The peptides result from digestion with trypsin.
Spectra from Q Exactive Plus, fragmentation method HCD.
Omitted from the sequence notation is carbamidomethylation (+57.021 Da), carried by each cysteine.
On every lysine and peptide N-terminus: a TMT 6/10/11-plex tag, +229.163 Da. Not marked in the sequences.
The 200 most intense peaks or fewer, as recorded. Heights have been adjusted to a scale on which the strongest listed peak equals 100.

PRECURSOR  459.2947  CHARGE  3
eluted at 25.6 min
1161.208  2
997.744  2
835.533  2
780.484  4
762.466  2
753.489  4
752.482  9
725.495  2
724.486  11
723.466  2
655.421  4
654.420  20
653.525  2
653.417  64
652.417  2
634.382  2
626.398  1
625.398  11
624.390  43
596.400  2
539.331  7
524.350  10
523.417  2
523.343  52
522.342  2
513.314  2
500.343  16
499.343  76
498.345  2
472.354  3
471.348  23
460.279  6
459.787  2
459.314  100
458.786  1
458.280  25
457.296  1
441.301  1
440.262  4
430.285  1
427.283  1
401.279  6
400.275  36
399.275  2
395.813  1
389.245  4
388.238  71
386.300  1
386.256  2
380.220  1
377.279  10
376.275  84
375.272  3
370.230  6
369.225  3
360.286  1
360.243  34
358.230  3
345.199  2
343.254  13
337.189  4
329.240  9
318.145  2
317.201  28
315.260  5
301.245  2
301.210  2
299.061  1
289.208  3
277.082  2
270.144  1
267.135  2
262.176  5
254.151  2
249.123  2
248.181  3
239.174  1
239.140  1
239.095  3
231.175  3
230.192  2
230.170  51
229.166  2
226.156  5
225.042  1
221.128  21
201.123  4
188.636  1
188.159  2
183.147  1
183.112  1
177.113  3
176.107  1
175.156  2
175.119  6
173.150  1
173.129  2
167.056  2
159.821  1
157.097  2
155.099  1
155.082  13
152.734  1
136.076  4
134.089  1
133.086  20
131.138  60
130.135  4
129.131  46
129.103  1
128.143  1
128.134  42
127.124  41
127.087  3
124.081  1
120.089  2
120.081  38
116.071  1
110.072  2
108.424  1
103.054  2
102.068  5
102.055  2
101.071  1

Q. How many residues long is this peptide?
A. Residues: 9.

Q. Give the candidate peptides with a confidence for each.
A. LGVPGVTFK, probability 0.99

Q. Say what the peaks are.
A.
* 120.08 = immonium F
* 127.09 = int. PG-CO
* 127.12 = tag reporter
* 128.13 = tag reporter
* 129.10 = int. GV-CO
* 129.13 = tag reporter
* 130.14 = tag reporter
* 131.14 = tag reporter
* 155.08 = int. PG
* 157.10 = int. GV
* 173.13 = int. VT-CO
* 183.11 = int. VT-H2O
* 201.12 = int. VT
* 221.13 = int. TF-CO
* 230.17 = cleaved tag
* 231.18 = cleaved tag M+1
* 249.12 = int. TF
* 254.15 = int. GVP
* 262.18 = y2++
* 315.26 = a1
* 343.25 = b1
* 376.28 = y1
* 377.28 = y1 M+1
* 400.28 = b2
* 401.28 = b2 M+1
* 471.35 = a3
* 472.35 = a3 M+1
* 499.34 = b3
* 500.34 = b3 M+1
* 523.34 = y2
* 524.35 = y2 M+1
* 596.40 = b4
* 624.39 = y3
* 625.40 = y3 M+1
* 626.40 = y3 M+2
* 653.42 = b5
* 654.42 = b5 M+1
* 655.42 = b5 M+2
* 723.47 = y4
* 724.49 = a6
* 725.50 = a6 M+1
* 752.48 = b6
* 753.49 = b6 M+1
* 762.47 = y5-H2O
* 780.48 = y5

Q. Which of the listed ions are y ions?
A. y1, y2, y3, y4 and y5.

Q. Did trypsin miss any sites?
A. No, none.

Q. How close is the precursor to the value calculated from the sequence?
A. The error is -1.3 ppm, given a calculated m/z of 459.2953.